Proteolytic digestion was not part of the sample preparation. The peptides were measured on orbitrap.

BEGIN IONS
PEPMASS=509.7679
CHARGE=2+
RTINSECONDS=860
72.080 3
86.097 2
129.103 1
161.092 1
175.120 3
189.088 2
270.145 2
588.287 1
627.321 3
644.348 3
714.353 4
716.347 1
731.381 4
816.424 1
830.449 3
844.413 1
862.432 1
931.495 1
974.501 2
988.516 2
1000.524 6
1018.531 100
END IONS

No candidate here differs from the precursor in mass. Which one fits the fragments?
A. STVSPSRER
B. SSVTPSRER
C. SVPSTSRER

Answer: A

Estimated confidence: secure, 99%
Interpreted peaks: [(1018.53, "prec"), (714.35, "y6-NH3"), (731.38, "y6"), (627.32, "y5-NH3"), (644.35, "y5"), (175.12, "y1"), (830.45, "y7"), (72.08, "V immonium"), (189.09, "b2"), (270.15, "b3-H2O"), (931.50, "y8"), (844.41, "b8"), (816.42, "a8"), (161.09, "a2")]